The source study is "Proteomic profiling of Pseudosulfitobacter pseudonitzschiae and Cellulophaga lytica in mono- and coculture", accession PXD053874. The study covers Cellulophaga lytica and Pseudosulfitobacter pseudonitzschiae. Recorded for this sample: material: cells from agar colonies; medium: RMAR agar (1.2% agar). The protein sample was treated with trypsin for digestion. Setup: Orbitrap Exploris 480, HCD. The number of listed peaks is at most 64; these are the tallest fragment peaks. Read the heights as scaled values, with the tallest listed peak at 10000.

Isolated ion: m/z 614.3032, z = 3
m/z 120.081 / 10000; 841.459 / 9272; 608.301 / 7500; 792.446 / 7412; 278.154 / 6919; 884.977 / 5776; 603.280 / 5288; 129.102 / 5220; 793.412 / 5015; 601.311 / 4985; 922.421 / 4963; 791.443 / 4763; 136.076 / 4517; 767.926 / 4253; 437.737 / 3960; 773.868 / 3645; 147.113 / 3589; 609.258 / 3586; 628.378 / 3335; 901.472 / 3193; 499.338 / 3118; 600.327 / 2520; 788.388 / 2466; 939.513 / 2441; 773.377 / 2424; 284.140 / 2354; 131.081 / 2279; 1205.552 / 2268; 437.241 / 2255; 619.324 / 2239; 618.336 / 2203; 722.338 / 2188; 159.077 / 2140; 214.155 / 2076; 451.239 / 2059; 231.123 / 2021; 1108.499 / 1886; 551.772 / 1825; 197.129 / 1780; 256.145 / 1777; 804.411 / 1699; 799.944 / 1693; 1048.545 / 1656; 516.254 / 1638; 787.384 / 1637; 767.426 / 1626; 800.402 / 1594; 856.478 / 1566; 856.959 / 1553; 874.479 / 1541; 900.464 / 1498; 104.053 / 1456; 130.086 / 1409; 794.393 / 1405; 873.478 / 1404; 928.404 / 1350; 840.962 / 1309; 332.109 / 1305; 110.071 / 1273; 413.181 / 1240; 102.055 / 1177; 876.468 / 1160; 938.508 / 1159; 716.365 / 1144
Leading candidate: QLEKHPWEALSEDMK - very strong, 99%
Formula: C81H125N21O26S; Share of listed intensity explained: 39%; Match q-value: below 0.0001; Protein match: Small ribosomal subunit protein bS1 (Celly_0178, F0RGI8); Location: 306-320; Precursor neutral mass: 1839.888 Da; Residues whose order the peaks leave open: Q1-H5, E8-A9, S11-D13
Assignments: 608.301 -> parent-H2O³⁺ | 278.154 -> y2 | 603.280 -> y10²⁺ | 129.102 -> y1-H2O | 922.421 -> y8 | 773.868 -> b13-NH3²⁺ | 147.113 -> y1 | 609.258 -> y5 | 901.472 -> b7-H2O | 773.377 -> b13-H2O²⁺ | 1205.552 -> y10 | 619.324 -> b5-NH3 | 618.336 -> b5-H2O | 722.338 -> y6 | 214.155 -> a2 | 451.239 -> b7-H2O²⁺ | 1108.499 -> y9 | 551.772 -> b9-NH3²⁺ | 516.254 -> b8-NH3²⁺ | 104.053 -> M immonium | 130.086 -> y1-NH3 | 332.109 -> internal-SED | 110.071 -> H immonium | 413.181 -> internal-PWE | 102.055 -> E immonium
Looks chimeric with: ASFNRPNLFYEVRPK, charge 3, m/z 613.33; its peaks: 159.077 -> b2 | 499.338 -> y4 | 628.378 -> y5 | 787.384 -> b7 | 791.443 -> y6 | 900.464 -> b8 | 938.508 -> y7